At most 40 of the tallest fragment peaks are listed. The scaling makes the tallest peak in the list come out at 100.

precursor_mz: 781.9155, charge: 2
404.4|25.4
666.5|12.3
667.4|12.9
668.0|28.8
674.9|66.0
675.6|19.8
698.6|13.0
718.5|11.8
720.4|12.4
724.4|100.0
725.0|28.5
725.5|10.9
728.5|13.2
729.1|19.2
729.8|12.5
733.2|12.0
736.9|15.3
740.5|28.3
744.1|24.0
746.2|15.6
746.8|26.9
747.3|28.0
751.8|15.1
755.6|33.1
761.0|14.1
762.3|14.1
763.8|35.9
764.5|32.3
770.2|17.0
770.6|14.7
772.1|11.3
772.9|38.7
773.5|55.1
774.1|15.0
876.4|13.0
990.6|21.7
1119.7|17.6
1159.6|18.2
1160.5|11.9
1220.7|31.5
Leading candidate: DVKTENMLLDKTR, probability 0.99
PTMs: none
Theoretical neutral mass: 1561.8134 Da
Error: +2.0 ppm
Share of listed intensity explained: 38%
Bond coverage: 7 of 12
Observed mass: 1561.816 Da
Residues whose order the peaks leave open: M7-D10, K11-R13
Annotation:
404.4|25.4 (y3+)
666.5|12.3 (?)
667.4|12.9 (?)
668.0|28.8 (?)
674.9|66.0 (y11++)
675.6|19.8 (?)
698.6|13.0 (?)
718.5|11.8 (?)
720.4|12.4 (?)
724.4|100.0 (y12++)
725.0|28.5 (?)
725.5|10.9 (?)
728.5|13.2 (y6-NH3+)
729.1|19.2 (?)
729.8|12.5 (?)
733.2|12.0 (?)
736.9|15.3 (?)
740.5|28.3 (?)
744.1|24.0 (?)
746.2|15.6 (?)
746.8|26.9 (?)
747.3|28.0 (?)
751.8|15.1 (?)
755.6|33.1 (?)
761.0|14.1 (?)
762.3|14.1 (?)
763.8|35.9 (?)
764.5|32.3 (?)
770.2|17.0 (?)
770.6|14.7 (?)
772.1|11.3 (?)
772.9|38.7 (precursor-H2O++)
773.5|55.1 (?)
774.1|15.0 (?)
876.4|13.0 (y7+)
990.6|21.7 (y8+)
1119.7|17.6 (y9+)
1159.6|18.2 (b10+)
1160.5|11.9 (b10+ isotope)
1220.7|31.5 (y10+)

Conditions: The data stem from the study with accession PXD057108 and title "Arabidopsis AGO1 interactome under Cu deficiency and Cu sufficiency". Taxon: Arabidopsis thaliana. Protein cleavage by trypsin. The spectra come from Orbitrap Fusion, and fragmentation was by CID. Expect fragment mass errors of up to 0.5 m/z.